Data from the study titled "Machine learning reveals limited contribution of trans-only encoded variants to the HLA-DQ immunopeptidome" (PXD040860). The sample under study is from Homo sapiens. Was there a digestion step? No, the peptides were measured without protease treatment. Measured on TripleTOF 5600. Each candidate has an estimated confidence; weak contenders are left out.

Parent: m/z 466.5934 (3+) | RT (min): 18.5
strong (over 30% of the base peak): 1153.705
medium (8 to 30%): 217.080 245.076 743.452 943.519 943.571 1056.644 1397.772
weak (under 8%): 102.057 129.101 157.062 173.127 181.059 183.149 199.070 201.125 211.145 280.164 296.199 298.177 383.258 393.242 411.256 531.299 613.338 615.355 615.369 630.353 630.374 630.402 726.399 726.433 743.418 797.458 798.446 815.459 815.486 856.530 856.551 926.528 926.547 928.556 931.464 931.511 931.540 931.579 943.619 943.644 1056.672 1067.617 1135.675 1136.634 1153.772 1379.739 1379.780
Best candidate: DEPLSILVRNNK
Estimated confidence: 99%
Modifications: none
Elemental formula: C60H104N18O20
Theoretical neutral mass: 1396.7674 Da
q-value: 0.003
Order not shown by the fragments: D1-E2, R9-K12
Peak annotations:
ion	m/z
y1-H2O	129.101
LS-CO internal	173.127
PL-CO internal	183.149
LS internal	201.125
PL internal	211.145
a2	217.080
b2	245.076
PLS-H2O internal	280.164
PLS internal	298.177
y4	531.299
y5-NH3	613.338
y5	630.374
y6-NH3	726.433
y6	743.452
y7	856.530
y8-NH3	926.547
y8	943.571
y9	1056.644
y10-H2O	1135.675
y10	1153.705
precursor	1397.772